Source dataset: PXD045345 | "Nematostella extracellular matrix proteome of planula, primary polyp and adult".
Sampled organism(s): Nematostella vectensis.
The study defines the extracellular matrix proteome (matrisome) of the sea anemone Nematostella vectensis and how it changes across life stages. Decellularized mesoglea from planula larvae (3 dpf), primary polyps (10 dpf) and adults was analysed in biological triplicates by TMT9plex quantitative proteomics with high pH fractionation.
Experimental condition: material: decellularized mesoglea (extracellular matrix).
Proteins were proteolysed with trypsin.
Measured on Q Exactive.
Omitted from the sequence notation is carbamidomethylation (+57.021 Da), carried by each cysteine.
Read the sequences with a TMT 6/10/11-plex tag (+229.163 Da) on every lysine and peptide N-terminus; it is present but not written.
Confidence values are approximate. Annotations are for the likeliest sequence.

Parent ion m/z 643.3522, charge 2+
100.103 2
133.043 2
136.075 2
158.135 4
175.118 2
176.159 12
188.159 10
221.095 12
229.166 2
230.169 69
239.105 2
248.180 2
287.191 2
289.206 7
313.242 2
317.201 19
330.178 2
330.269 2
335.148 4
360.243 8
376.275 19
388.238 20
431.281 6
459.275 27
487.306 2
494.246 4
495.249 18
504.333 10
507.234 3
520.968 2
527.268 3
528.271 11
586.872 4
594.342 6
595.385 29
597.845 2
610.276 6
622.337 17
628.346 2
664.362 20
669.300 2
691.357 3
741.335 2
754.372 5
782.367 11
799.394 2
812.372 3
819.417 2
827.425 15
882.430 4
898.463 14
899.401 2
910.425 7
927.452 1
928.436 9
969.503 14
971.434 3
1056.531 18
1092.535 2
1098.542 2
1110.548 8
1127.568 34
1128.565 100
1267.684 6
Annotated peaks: 376.275 (y_1); 504.333 (y_2); 664.362 (y_3); 827.425 (y_4); 898.463 (y_5); 969.503 (y_6); 317.201 (b_1); 388.238 (b_2); 459.275 (b_3); 622.337 (b_4); 782.367 (b_5); 910.425 (b_6); 487.306 (y_2-17); 289.206 (a_1); 360.243 (a_2); 431.281 (a_3); 594.342 (a_4); 754.372 (a_5); 882.430 (a_6); 133.043 (imm C(cam)); 136.075 (imm Y); 230.169 (whole tag)
Peptide candidates:
1. SAAYCQK [almost certain]
Chemical formula: C50[13C]8H94N12[15N]2O16S; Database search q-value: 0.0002; Neutral mass: 1284.690 Da; Order not shown by the fragments: none